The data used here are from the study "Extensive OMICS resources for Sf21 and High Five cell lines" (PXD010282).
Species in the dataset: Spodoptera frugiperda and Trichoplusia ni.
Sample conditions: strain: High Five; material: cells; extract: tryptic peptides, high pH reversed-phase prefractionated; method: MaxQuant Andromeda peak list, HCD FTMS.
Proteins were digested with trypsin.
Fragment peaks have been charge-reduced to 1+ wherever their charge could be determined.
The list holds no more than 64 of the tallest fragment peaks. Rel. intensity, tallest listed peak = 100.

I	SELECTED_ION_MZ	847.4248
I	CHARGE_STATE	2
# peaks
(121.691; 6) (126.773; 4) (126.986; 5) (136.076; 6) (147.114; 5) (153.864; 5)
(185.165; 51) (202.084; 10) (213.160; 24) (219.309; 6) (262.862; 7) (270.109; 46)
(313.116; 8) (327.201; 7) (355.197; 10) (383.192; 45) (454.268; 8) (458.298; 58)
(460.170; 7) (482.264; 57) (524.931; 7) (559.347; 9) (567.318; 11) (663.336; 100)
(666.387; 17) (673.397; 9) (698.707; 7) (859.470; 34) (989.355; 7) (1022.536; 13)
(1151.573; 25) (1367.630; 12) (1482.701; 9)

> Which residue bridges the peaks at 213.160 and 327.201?
With a residue mass of 114.043, asparagine (N) matches the gap of 114.041.

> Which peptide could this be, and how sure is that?
VINSEEYWNTPTLK (prob. 0.99)

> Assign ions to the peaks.
147.114 y1 +K; 458.298 y4 +PTL; 559.347 y5 +T; 673.397 y6 +N; 859.470 y7 +W; 1022.536 y8 +Y; 1151.573 y9 +E; 1367.630 y11 +SE; 213.160 b2 +VI; 327.201 b3 +N; 185.165 a2; 460.170 internal NSEE; 136.076 imm(Y)